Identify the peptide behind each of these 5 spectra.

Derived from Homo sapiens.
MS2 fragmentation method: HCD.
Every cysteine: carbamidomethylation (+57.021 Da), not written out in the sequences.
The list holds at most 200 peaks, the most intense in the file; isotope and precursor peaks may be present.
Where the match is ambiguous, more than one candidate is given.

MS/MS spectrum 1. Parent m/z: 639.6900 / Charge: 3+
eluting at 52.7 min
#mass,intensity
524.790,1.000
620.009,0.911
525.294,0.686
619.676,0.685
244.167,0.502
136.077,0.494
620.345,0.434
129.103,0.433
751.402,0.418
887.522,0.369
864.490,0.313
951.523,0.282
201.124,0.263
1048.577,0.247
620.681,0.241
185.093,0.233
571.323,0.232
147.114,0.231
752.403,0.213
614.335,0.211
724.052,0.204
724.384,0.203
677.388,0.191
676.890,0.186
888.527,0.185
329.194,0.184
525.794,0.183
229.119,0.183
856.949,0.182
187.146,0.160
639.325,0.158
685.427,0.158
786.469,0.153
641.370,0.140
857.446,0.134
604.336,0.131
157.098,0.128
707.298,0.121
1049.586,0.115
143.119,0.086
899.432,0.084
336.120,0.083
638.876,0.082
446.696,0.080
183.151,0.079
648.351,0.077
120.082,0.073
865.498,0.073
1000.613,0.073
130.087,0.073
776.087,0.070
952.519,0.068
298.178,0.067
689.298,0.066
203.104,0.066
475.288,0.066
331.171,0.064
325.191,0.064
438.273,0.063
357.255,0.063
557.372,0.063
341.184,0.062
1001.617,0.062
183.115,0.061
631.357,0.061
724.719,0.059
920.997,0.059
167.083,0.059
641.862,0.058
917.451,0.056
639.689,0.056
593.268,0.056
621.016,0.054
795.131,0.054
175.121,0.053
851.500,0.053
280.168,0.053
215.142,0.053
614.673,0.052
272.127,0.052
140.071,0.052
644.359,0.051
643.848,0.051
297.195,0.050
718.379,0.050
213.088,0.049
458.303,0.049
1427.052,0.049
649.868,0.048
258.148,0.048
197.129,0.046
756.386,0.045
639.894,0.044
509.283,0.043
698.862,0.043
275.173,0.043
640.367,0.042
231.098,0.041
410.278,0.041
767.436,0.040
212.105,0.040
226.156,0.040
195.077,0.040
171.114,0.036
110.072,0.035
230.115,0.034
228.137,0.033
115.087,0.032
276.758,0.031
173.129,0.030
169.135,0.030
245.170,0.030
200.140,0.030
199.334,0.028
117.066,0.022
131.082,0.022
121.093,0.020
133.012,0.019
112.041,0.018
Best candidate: [+42.0106]-TKQLKLDPSIFESLQK [0.90]
Chemical formula: C87H145N21O27; Error: -7.1 ppm; Matched intensity: 37%; Protein's organism: Homo sapiens
Ion assignments: imm. F at 120.082, y1-H2O+ at 129.103, y1-NH3+ at 130.087, y1+ at 147.114, a2+ at 244.167, a2+ isotope at 245.170, y2-NH3+ at 258.148, y2+ at 275.173, internal-PSI-H2O at 280.168, internal-PSI at 298.178, y4+ at 475.288, y9++ at 524.790, y9++ isotope at 525.294, y9++ 2nd isotope at 525.794, y5+ at 604.336, y6+ at 751.402, y6+ isotope at 752.403, b7-H2O+ at 851.500, y7+ at 864.490, y7+ isotope at 865.498, y15++ at 887.522, y8+ at 951.523, y8+ isotope at 952.519, y9+ at 1048.577, y9+ isotope at 1049.586
Probable co-eluting peptide: GSYGDLGGPIITTQVTIPK (3+), giving y3+ at 357.255, y4+ at 458.303, y5+ at 557.372, y6+ at 685.427, y9+ at 1000.613

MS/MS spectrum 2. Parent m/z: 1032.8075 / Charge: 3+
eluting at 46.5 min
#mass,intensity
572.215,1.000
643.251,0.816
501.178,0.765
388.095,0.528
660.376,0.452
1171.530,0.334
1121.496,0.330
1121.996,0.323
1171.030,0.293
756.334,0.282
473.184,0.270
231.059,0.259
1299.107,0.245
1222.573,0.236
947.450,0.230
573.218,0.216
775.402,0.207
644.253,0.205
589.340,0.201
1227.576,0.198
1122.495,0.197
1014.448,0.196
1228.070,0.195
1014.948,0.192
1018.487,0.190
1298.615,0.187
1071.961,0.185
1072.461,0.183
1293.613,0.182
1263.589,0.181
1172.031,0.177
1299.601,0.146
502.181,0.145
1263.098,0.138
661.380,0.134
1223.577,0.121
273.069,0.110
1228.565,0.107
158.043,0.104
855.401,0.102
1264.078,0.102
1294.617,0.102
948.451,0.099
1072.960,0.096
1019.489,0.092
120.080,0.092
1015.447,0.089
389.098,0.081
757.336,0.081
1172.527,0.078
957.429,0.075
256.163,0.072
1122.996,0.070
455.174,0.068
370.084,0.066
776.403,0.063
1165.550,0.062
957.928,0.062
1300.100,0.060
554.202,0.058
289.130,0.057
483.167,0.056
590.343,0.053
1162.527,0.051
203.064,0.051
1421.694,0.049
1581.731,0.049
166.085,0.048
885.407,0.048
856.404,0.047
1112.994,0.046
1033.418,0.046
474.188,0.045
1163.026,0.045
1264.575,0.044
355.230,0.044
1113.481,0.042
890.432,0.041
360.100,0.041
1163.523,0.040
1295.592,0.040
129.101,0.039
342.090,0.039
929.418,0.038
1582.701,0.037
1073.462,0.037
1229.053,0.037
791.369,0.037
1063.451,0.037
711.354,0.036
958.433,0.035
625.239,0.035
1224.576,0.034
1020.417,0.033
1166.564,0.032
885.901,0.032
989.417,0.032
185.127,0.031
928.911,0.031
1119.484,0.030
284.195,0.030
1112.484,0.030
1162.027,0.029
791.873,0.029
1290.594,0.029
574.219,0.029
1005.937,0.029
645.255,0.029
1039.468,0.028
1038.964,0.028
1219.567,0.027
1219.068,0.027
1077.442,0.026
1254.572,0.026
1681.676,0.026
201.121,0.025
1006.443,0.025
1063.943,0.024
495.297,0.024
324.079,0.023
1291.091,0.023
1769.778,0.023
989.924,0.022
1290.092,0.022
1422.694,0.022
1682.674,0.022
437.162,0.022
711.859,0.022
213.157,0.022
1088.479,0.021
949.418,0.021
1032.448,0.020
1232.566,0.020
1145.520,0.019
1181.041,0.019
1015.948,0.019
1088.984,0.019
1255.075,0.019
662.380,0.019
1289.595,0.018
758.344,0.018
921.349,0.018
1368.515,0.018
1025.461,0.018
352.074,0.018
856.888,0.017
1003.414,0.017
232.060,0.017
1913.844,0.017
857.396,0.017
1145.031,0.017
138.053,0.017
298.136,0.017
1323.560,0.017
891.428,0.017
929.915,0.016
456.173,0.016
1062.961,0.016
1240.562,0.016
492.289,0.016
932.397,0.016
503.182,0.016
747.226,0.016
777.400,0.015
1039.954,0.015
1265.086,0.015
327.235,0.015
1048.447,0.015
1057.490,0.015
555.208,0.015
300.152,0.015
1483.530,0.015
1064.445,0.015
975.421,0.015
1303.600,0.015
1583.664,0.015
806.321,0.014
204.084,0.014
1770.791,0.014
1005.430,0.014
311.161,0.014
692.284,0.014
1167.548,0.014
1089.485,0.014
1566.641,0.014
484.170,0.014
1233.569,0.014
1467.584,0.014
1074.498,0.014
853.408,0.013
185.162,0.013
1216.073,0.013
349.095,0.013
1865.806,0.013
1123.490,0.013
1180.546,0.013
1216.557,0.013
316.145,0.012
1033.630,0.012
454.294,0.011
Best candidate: [+42.0106]-DDDIAALVVDNGSGMCKAGFAGDDAPRAVF [0.99]
Chemical formula: C131H202N36O47S2; Error: +1.4 ppm; Matched intensity: 90%; Protein's organism: Homo sapiens
Ion assignments: imm. F at 120.080, b1+ at 158.043, y1+ at 166.085, internal-IA at 185.127, internal-LV-CO at 185.162, internal-DD-CO at 203.064, internal-LV at 213.157, internal-DD at 231.059, internal-DD isotope at 232.060, internal-IAA at 256.163, b2+ at 273.069, internal-ALV at 284.195, internal-CK at 289.130, internal-DIA at 300.152, internal-GMC at 349.095, internal-AALV at 355.230, a3+ at 360.100, b3-H2O+ at 370.084, b3+ at 388.095, b3+ isotope at 389.098, a4+ at 473.184, a4+ isotope at 474.188, b4-H2O+ at 483.167, b4-H2O+ isotope at 484.170, y4+ at 492.289, b4+ at 501.178, b4+ isotope at 502.181, b4+ 2nd isotope at 503.182, b5-H2O+ at 554.202, b5-H2O+ isotope at 555.208, b5+ at 572.215, b5+ isotope at 573.218, b5+ 2nd isotope at 574.219, y5+ at 589.340, y5+ isotope at 590.343, b6-H2O+ at 625.239, b6+ at 643.251, b6+ isotope at 644.253, b6+ 2nd isotope at 645.255, y6+ at 660.376, y6+ isotope at 661.380, y6+ 2nd isotope at 662.380, y14++ at 711.354, y14++ isotope at 711.859, b7+ at 756.334, b7+ isotope at 757.336, b7+ 2nd isotope at 758.344, y7+ at 775.402, y7+ isotope at 776.403, y7+ 2nd isotope at 777.400, y15++ at 791.369, y15++ isotope at 791.873, b8+ at 855.401, b8+ isotope at 856.404, y16++ at 856.888, y16++ isotope at 857.396, y17++ at 885.407, y17++ isotope at 885.901, y8+ at 890.432, y8+ isotope at 891.428, y18++ at 928.911, y18++ isotope at 929.418, y18++ 2nd isotope at 929.915, y9+ at 947.450, y9+ isotope at 948.451, y19++ at 957.429, y19++ isotope at 957.928, y19++ 2nd isotope at 958.433, y20-NH3++ at 1005.937, y20-NH3++ isotope at 1006.443, y20++ at 1014.448, y20++ isotope at 1014.948, y20++ 2nd isotope at 1015.447, y20++ 3rd isotope at 1015.948, y10+ at 1018.487, y10+ isotope at 1019.489, b20++ at 1039.954, y21-H2O++ at 1062.961, y21-NH3++ at 1063.451, y21++ at 1071.961, y21++ isotope at 1072.461, y21++ 2nd isotope at 1072.960, y21++ 3rd isotope at 1073.462, y22-H2O++ at 1112.484, y22-H2O++ isotope at 1112.994, y22++ at 1121.496, y22++ isotope at 1121.996, y22++ 2nd isotope at 1122.495, y22++ 3rd isotope at 1122.996, y23-H2O++ at 1162.027, y23-NH3++ at 1162.527, y23-NH3++ isotope at 1163.026, y23-NH3++ 2nd isotope at 1163.523, y11+ at 1165.550, y11+ isotope at 1166.564, y23++ at 1171.030, y23++ isotope at 1171.530, y23++ 2nd isotope at 1172.031, y23++ 3rd isotope at 1172.527, y24-NH3++ at 1219.068, y24-NH3++ isotope at 1219.567, y12+ at 1222.573, y12+ isotope at 1223.577, y12+ 2nd isotope at 1224.576, y24++ at 1227.576, y24++ isotope at 1228.070, y24++ 2nd isotope at 1228.565, b12+ at 1240.562, y25-NH3++ at 1254.572, y25-NH3++ isotope at 1255.075, y25++ at 1263.098, y25++ isotope at 1263.589, y26-H2O++ at 1289.595, y26-H2O++ isotope at 1290.092, y26-H2O++ 2nd isotope at 1290.594, y26-H2O++ 3rd isotope at 1291.091, y13+ at 1293.613, y13+ isotope at 1294.617, y26++ at 1298.615, y26++ isotope at 1299.107, y26++ 2nd isotope at 1299.601, y26++ 3rd isotope at 1300.100, y14+ at 1421.694, y14+ isotope at 1422.694, y15+ at 1581.731, y17+ at 1769.778, y17+ isotope at 1770.791, y19+ at 1913.844

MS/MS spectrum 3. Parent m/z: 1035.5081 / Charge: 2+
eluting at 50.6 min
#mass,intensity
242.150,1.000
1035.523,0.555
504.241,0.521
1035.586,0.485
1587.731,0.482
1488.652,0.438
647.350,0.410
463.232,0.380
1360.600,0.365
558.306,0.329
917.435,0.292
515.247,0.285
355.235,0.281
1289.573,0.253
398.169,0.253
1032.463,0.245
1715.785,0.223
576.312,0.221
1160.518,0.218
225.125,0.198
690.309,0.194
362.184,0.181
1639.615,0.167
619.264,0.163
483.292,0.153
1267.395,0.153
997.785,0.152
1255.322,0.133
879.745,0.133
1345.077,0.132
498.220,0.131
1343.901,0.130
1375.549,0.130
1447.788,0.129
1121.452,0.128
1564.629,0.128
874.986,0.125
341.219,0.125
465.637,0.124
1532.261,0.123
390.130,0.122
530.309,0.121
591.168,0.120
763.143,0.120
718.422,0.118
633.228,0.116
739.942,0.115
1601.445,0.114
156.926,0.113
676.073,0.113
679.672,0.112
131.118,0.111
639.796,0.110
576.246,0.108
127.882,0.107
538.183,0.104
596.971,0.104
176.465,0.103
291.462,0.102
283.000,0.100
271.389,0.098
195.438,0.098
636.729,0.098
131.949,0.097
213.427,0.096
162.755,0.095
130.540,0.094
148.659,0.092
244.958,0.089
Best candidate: LQLQVQAEQDNLADAEER [0.99]
Chemical formula: C85H140N26O34; Error: -0.4 ppm; Matched intensity: 39%; Protein's organism: Homo sapiens
Ion assignments: b2-NH3+ at 225.125, b2+ at 242.150, internal-LQV at 341.219, b3+ at 355.235, b4+ at 483.292, y4+ at 504.241, y5+ at 619.264, y6+ at 690.309, y8+ at 917.435, y9+ at 1032.463, y10+ at 1160.518, y11+ at 1289.573, y12+ at 1360.600, y13+ at 1488.652, y14+ at 1587.731, y15+ at 1715.785

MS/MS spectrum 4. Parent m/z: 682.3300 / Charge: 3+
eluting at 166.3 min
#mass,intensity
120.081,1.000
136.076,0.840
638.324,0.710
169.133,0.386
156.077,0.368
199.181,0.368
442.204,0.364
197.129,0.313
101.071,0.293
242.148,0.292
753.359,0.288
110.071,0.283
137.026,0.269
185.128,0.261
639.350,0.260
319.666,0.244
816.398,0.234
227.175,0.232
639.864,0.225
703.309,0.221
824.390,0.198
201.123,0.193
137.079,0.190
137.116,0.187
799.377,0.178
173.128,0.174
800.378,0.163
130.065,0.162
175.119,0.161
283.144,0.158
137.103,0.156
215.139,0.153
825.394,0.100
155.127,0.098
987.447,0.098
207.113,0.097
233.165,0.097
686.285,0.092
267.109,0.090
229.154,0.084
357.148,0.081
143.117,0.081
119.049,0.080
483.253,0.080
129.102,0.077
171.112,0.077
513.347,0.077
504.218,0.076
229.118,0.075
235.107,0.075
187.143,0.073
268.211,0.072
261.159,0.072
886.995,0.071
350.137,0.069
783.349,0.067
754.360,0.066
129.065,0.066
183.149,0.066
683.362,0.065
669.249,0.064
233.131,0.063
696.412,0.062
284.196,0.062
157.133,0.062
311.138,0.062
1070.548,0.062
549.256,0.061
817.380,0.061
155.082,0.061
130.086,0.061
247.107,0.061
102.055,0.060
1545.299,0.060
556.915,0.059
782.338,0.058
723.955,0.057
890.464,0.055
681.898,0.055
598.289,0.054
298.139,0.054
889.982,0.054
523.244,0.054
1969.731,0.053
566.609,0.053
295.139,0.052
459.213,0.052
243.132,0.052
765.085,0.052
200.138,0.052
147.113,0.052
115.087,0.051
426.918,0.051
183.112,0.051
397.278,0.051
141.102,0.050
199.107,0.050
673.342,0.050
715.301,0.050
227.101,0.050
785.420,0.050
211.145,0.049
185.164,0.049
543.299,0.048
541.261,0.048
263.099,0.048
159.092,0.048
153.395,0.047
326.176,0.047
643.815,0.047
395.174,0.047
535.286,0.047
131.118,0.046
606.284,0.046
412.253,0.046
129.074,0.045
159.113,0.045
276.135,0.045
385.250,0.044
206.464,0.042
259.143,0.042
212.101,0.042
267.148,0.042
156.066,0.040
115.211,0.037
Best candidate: NNQFQALLQ[+0.9840]YADPVSAQH [0.85]; alternatively NNQFQALLQYADPVSAQH isolated at M+1 [0.15]
The extra dalton could be deamidation or an isotope peak.
Chemical formula: C90H133N25O30; Error: +1.5 ppm; Matched intensity: 39%; Protein's organism: Homo sapiens
Ion assignments under the best match: imm. Q at 101.071, imm. H at 110.071, imm. F at 120.081, imm. Y at 136.076, imm. Y isotope at 137.079, y1+ at 156.077, y2-NH3+ at 267.109, y6++ at 319.666, b3+ at 357.148, y4+ at 442.204, internal-PVSAQ at 483.253, b4+ at 504.218, y11-H2O++ at 606.284, y6+ at 638.324, b6-NH3+ at 686.285, b6+ at 703.309, b7-NH3+ at 799.377, b7-NH3+ isotope at 800.378, b7+ at 816.398, y8+ at 824.390, y8+ isotope at 825.394, y9+ at 987.447

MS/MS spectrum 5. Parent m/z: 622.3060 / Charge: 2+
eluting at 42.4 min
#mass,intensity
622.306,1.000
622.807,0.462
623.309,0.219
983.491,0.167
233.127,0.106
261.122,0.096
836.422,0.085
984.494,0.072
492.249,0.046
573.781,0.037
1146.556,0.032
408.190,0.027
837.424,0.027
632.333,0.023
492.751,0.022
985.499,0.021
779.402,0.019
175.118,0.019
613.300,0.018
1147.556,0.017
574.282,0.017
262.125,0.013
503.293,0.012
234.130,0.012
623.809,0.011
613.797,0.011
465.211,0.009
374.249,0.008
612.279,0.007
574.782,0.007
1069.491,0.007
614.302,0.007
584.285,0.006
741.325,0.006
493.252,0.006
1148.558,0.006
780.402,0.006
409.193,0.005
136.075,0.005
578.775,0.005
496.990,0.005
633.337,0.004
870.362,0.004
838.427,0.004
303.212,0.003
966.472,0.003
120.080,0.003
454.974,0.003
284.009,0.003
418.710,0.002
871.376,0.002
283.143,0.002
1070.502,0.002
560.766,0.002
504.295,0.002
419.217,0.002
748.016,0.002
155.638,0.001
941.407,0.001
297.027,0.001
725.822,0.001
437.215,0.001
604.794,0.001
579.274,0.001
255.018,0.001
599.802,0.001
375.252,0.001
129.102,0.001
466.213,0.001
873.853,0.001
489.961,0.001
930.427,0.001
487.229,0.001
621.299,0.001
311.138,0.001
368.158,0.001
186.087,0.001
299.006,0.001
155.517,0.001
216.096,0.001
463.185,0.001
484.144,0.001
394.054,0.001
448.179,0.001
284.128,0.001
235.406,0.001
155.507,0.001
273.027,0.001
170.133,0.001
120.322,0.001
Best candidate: PYFGFEEAKR [0.99]
Chemical formula: C59H82N14O16; Error: -4.7 ppm; Matched intensity: 98%; Protein's organism: Homo sapiens
Ion assignments: imm. F at 120.080, imm. Y at 136.075, y1+ at 175.118, a2+ at 233.127, a2+ isotope at 234.130, b2+ at 261.122, b2+ isotope at 262.125, internal-YF-CO at 283.143, y2+ at 303.212, internal-YF at 311.138, internal-YFG at 368.158, y3+ at 374.249, y3+ isotope at 375.252, b3+ at 408.190, b3+ isotope at 409.193, y7++ at 418.710, a4+ at 437.215, b4+ at 465.211, b4+ isotope at 466.213, y8++ at 492.249, y8++ isotope at 492.751, y8++ 2nd isotope at 493.252, y4+ at 503.293, y4+ isotope at 504.295, y9++ at 573.781, y9++ isotope at 574.282, y9++ 2nd isotope at 574.782, a5+ at 584.285, b5+ at 612.279, precursor-H2O++ at 613.300, precursor-H2O++ isotope at 613.797, precursor-H2O++ 2nd isotope at 614.302, precursor++ at 622.306, precursor++ isotope at 622.807, precursor++ 2nd isotope at 623.309, precursor++ 3rd isotope at 623.809, y5+ at 632.333, y5+ isotope at 633.337, b6+ at 741.325, y6+ at 779.402, y6+ isotope at 780.402, y7+ at 836.422, y7+ isotope at 837.424, y7+ 2nd isotope at 838.427, b7+ at 870.362, b8+ at 941.407, y8-NH3+ at 966.472, y8+ at 983.491, y8+ isotope at 984.494, y8+ 2nd isotope at 985.499, b9+ at 1069.491, b9+ isotope at 1070.502, y9+ at 1146.556, y9+ isotope at 1147.556, y9+ 2nd isotope at 1148.558